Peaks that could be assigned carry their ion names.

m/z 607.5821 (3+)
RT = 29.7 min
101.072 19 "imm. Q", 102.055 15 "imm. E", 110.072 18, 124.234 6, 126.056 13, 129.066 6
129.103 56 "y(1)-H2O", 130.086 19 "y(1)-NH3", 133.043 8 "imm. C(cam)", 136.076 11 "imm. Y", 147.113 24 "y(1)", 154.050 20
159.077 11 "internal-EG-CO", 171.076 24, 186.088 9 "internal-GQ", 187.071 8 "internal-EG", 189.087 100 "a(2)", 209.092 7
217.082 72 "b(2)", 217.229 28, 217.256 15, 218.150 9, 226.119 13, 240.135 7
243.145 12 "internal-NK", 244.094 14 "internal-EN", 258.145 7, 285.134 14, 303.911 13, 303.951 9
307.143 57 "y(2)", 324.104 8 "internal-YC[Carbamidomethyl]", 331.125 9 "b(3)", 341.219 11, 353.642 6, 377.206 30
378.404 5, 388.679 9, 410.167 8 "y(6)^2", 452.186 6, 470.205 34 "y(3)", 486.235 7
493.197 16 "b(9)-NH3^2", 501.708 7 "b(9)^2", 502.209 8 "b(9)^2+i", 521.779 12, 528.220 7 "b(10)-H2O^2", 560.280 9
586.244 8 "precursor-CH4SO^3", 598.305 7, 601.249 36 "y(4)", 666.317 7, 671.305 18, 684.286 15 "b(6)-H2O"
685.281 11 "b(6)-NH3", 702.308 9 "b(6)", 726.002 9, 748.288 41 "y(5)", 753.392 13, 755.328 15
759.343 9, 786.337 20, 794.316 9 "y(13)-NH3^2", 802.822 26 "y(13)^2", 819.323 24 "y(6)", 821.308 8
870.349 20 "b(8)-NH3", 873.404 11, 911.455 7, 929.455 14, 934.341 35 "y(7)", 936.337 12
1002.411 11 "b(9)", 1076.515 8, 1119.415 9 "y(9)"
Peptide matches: {"SENKNEGQDAM[Oxidation]MYC[Carbamidomethyl]K": "95%", "SENKNEGQDAMM[Oxidation]YC[Carbamidomethyl]K": "5%"}
Positional isomers that this scan does not fully resolve.
Modifications: oxidation on M11 and carbamidomethylation on C14 | Calculated monoisotopic mass: 1819.7175 Da | Mass error: +3.8 ppm | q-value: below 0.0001 | From protein: Neuroplastin (Nptn, P97300) | Species: Mus musculus

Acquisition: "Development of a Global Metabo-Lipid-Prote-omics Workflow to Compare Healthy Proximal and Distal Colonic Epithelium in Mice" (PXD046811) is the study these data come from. organism=Mus musculus. Experimental condition: genotype: wild type; health: healthy. Digestion was done with trypsin. Instrument and fragmentation method: Q Exactive HF-X, HCD.